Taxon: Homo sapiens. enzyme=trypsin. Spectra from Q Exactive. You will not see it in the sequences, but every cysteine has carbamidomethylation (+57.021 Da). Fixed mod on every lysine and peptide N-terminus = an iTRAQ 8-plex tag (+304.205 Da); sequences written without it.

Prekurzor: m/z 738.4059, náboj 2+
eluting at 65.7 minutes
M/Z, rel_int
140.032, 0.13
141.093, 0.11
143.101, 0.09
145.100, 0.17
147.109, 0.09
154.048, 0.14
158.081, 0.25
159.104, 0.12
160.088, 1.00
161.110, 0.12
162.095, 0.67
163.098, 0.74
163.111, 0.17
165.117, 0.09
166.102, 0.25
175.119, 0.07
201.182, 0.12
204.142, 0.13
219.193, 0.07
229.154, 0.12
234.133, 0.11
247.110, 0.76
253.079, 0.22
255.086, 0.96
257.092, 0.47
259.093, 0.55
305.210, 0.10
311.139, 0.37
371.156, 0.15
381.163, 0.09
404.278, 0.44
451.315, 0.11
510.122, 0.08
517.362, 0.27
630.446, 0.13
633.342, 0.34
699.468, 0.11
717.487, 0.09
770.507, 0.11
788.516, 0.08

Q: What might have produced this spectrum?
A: VIISAPSADAPM
Confidence: 99%

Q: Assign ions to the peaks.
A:
y2: 247.110
b1: 404.278
b2: 517.362
b3: 630.446
b5-H2O: 770.507
b4-H2O: 699.468
whole tag: 305.210
b4: 717.487
b5: 788.516

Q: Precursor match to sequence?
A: The error is -2.4 ppm, given a calculated m/z of 738.4077.

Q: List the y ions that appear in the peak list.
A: y2.

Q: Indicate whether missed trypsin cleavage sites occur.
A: The peptide contains none.

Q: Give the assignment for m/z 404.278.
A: m/z 404.278 corresponds to b1, i.e. the first residue (V), charge 1+.